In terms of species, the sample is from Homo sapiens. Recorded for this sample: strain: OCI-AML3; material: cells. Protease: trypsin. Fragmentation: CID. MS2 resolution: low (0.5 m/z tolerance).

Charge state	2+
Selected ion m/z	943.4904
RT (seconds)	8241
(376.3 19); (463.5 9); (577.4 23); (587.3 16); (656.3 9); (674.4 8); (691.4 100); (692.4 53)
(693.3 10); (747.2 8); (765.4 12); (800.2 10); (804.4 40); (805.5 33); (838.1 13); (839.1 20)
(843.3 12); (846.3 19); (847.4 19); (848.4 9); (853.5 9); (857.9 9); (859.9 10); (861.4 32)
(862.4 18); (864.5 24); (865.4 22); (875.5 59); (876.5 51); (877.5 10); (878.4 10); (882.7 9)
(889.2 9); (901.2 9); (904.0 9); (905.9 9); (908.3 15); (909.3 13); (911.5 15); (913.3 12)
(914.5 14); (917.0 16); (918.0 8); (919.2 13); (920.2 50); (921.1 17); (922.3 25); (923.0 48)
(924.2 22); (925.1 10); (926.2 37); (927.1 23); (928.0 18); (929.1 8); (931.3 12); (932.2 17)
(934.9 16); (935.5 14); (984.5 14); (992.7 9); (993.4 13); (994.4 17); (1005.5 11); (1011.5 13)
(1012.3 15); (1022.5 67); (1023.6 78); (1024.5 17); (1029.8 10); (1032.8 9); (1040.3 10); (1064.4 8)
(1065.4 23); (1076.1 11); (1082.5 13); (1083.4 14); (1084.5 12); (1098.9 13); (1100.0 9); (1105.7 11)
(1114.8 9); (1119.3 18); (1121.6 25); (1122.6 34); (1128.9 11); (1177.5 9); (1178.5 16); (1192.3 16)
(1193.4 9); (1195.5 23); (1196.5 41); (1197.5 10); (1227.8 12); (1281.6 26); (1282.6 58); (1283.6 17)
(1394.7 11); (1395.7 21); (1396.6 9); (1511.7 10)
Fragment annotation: 376.3 (y1 +K[+229.1629]), 577.4 (y3 +NS), 691.4 (y4 +N), 804.4 (y5 +I), 875.5 (y6 +A), 1022.5 (y7 +F), 1121.6 (y8 +V), 1281.6 (y9 +C[+57.0215]), 1394.7 (y10 +L), 1011.5 (b9), 1082.5 (b10 +A), 1195.5 (b11 +I), 1005.5 (y7-NH3), 587.3 (b6-H2O), 993.4 (b9-H2O), 1064.4 (b10-H2O), 1177.5 (b11-H2O), 864.5 (y13²⁺ or b8), 692.4 (y4 M+1)
Assignment: TGEGFLC[+57.0215]VFAINNSK[+229.1629] (almost certain)
Modifications: carbamidomethylation on C7 and a TMT 6/10/11-plex tag on K15
Precursor error: +3.0 ppm
Share of listed intensity explained: 28%
Taxon: Homo sapiens
Residues whose order the peaks leave open: T1-F5, N13-S14